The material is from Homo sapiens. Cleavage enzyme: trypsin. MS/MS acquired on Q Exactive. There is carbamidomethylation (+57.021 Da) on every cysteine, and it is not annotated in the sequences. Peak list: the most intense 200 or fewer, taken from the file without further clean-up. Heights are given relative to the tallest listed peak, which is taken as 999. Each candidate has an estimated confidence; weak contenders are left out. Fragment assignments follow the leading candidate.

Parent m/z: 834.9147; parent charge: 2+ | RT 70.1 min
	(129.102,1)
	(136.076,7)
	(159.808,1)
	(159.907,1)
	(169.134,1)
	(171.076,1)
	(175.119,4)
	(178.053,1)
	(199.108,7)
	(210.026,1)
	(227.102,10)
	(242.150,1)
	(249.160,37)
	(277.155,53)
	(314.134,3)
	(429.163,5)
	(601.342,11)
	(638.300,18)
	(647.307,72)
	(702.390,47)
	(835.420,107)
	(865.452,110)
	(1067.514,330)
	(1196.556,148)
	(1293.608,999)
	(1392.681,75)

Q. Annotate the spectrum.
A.
ion	m/z
y1	175.119
y5	601.342
y6	702.390
y7	865.452
y9	1067.514
y10	1196.556
y11	1293.608
y11++	647.307
y12	1392.681
b2	277.155
y11-H2O++	638.300
a2	249.160
internal PE-CO	199.108
internal PE	227.102
internal PES	314.134
internal PESD	429.163
imm(Y)	136.076

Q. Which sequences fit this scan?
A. YLVPESDYTNNVVR
Assignment confidence: very high, 99%

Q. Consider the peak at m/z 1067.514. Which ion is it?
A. The annotation at m/z 1067.514 is y9, which stands for the last 9 residues (SDYTNNVVR), charge 1+.